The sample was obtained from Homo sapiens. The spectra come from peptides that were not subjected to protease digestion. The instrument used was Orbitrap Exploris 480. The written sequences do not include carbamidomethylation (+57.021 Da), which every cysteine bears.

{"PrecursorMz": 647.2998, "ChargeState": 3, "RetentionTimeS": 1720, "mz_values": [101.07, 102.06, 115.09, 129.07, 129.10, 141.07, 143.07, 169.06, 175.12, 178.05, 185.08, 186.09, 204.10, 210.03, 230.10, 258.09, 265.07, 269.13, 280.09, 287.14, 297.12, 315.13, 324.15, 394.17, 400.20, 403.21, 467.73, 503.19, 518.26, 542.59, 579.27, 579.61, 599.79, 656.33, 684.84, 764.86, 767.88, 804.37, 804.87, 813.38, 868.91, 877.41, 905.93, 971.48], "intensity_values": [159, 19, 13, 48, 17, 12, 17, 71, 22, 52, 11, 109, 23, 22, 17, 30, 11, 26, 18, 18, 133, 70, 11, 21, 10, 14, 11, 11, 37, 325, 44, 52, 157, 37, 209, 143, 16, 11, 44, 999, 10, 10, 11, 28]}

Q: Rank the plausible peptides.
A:
1) EGQPCGIYTERCGSGLR, confident

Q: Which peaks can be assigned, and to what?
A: 101.07 = imm. Q; 102.06 = a1; 169.06 = b2-H2O; 175.12 = y1; 186.09 = GQ internal; 230.10 = PC-CO internal; 258.09 = PC internal; 287.14 = a3; 297.12 = b3-H2O; 315.13 = b3; 394.17 = b4-H2O; 403.21 = y7^2; 467.73 = y8^2; 518.26 = y9^2; 542.59 = y14^3; 599.79 = y10^2; 656.33 = y11^2; 684.84 = y12^2; 764.86 = y13^2; 804.37 = y14-H2O^2; 804.87 = y14-NH3^2; 813.38 = y14^2; 868.91 = y15-NH3^2; 877.41 = y15^2